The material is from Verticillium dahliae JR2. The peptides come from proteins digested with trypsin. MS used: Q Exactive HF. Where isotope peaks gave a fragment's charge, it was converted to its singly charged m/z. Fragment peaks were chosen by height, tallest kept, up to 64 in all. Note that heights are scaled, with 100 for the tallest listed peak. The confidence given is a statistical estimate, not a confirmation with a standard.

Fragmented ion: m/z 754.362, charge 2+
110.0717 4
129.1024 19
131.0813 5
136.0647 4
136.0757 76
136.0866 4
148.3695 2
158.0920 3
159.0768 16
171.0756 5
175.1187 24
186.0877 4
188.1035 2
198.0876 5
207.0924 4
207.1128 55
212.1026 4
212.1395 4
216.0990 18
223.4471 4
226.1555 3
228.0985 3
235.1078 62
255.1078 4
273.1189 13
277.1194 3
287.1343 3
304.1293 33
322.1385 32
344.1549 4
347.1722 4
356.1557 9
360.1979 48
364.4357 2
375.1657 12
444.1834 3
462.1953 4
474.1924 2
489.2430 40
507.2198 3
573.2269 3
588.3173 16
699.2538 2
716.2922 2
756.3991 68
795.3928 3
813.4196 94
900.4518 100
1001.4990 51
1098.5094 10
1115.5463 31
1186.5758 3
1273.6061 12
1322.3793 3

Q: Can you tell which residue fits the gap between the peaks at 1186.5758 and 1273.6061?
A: Delta = 87.0303; match: serine (S) (residue mass 87.0320).

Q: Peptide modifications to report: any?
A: No modifications to list.

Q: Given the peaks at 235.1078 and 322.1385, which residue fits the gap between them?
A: They sit 87.0307 apart, and that matches serine (S) (residue mass 87.0320).

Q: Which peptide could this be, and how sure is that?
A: YASANTSGPAVEGQR, almost certain

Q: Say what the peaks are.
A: {"175.1187": "y1", "360.1979": "y3", "489.2430": "y4", "756.3991": "y7", "813.4196": "y8", "900.4518": "y9", "1001.4990": "y10", "1115.5463": "y11", "1186.5758": "y12", "1273.6061": "y13", "235.1078": "b2", "322.1385": "b3", "507.2198": "b5", "158.0920": "y1-NH3", "1098.5094": "y11-NH3", "304.1293": "b3-H2O", "375.1657": "b4-H2O", "207.1128": "a2", "131.0813": "internal AS-CO", "159.0768": "internal AS", "186.0877": "internal AN", "188.1035": "internal NT-CO", "198.0876": "internal NT-H2O", "216.0990": "internal NT", "255.1078": "internal SAN-H2O", "273.1189": "internal SAN", "287.1343": "internal ANT", "344.1549": "internal ASAN", "136.0757": "immonium Y"}

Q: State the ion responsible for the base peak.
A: The peak at m/z 900.4518 is the ion y9, which here means the last 9 residues (SGPAVEGQR), charge 1+.

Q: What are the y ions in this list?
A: y1, y3, y4, y7, y8, y9, y10, y11, y12 and y13.

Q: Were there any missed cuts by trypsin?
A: No.